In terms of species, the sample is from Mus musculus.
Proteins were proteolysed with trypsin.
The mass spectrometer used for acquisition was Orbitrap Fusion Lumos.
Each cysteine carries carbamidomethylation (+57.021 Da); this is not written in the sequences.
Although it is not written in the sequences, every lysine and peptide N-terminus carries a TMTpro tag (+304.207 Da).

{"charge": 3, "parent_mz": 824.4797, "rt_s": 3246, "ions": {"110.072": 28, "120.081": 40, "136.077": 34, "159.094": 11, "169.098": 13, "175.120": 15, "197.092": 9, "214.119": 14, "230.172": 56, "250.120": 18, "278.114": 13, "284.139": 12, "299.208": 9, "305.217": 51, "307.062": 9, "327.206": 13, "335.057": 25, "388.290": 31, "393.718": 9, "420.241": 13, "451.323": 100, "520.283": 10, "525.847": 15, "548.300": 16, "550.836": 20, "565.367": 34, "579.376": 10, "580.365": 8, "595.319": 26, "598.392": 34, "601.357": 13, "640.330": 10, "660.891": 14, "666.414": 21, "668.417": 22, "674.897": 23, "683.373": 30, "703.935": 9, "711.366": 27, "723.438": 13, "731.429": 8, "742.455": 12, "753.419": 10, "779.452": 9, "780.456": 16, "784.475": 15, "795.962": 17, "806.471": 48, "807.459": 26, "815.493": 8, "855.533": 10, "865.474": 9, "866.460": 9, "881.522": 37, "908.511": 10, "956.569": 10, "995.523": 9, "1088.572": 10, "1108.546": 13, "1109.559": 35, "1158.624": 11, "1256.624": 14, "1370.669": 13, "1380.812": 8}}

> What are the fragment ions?
120.081: Imm-F, 136.077: Imm-Y, 159.094: Imm-W, 305.217: whole tag, 451.323: y1, 550.836: b4++, 598.392: y2, 601.357: b5++, 674.897: b6++, 731.429: b7++, 784.475: y3, 795.962: b8++, 881.522: y4

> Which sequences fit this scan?
KYAETFLEPWFK
Certainty: 0.99

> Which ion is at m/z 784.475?
Peak m/z 784.475 -> y3: the last 3 residues (WFK), charge 1+.